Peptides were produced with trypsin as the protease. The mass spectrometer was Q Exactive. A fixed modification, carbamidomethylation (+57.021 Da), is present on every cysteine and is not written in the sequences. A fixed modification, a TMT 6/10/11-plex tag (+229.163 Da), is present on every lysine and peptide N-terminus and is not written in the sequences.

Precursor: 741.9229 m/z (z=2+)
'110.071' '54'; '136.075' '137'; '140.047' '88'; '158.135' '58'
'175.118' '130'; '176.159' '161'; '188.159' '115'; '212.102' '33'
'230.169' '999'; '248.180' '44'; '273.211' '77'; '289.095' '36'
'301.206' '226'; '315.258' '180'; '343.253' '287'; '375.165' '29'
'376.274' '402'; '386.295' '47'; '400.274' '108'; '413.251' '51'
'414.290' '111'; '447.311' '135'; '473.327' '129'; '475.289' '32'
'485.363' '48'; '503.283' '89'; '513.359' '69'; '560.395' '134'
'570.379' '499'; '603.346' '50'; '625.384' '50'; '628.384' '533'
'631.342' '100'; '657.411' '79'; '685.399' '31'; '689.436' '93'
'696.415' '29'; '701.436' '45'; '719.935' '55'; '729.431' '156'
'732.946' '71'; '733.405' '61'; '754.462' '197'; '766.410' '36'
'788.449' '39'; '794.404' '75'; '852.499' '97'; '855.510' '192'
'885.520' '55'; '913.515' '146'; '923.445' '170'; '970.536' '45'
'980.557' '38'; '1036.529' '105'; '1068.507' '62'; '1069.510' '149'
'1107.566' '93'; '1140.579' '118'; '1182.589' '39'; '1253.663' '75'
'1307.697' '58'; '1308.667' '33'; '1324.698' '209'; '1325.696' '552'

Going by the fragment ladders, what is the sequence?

For the precursor at m/z 741.9229 in charge state 2+, the neutral mass is 1481.831 Da.

The y ions, taken from the C-terminus, build up from water plus a proton (19.018):
y1 376.274: +357.256 = K(+229.16)
y2 447.311: +71.037 = A
y3 560.395: +113.084 = L/I
y4 689.436: +129.041 = E
y5 852.499: +163.063 = Y
y6 980.557: +128.058 = Q
y7 1140.579: +160.022 = C(+57.02)
Intact peptide (MH+) less the final y ion: 342.26 = L/I with the terminal +229.16

b-ion series, N-terminus onward, starting at 1.007 (a proton):
b1 343.253: +342.246 = L/I with the terminal +229.16
b2 503.283: +160.030 = C(+57.02)
b3 631.342: +128.059 = Q
b4 794.404: +163.062 = Y
b5 923.445: +129.041 = E
b6 1036.529: +113.084 = L/I
b7 1107.566: +71.037 = A
From the end of the b ladder to the whole peptide (MH+, less water): 357.26 = K(+229.16)

The spectrum matches LCQYELAK, whose calculated mass is 1481.832 Da. The masses do not tell L from I, so that choice is not read from the ladders.

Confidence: firm, 99%
Explained peaks:
mz,ion
136.08,immonium Y
230.17,whole tag
315.26,a(1)
343.25,b(1)
376.27,y(1)
447.31,y(2)
475.29,a(2)
503.28,b(2)
560.40,y(3)
603.35,a(3)
631.34,b(3)
689.44,y(4)
733.41,precursor-NH3 2+
766.41,a(4)
794.40,b(4)
852.50,y(5)
923.45,b(5)
980.56,y(6)
1036.53,b(6)
1107.57,b(7)
1140.58,y(7)